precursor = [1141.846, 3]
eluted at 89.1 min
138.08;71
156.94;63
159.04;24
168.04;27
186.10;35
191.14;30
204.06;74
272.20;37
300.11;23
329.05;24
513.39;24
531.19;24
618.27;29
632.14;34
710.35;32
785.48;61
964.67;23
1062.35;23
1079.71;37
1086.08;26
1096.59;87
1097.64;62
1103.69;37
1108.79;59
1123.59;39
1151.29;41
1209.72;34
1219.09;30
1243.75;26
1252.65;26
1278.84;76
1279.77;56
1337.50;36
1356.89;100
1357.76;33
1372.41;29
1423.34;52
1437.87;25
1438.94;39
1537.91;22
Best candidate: AFVDNYGVAMETAEKCCQANAQ(deam)FAEISENLR
Estimated confidence: 0.20
Not ruled out: AFVDNYGVAMETAEKCCQANAQFAEISENLR(cit) (0.15); something unlisted (0.65)
Precursor neutral mass: 3422.516 Da
Peak identities for the leading candidate: [(191.14, "a2"), (300.11, "b3-H2O"), (513.39, "y4-H2O"), (531.19, "y4"), (618.27, "y5"), (710.35, "b6"), (1108.79, "b21(2+)"), (1278.84, "y11")]

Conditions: organism=Mus musculus. Experimental condition: strain: Swiss; material: brain synaptic membrane fraction; time: postnatal day 15. For digestion, trypsin was used. Spectra were recorded on Orbitrap Fusion using HCD fragmentation. The fragment scans are low resolution (about ±0.5 m/z).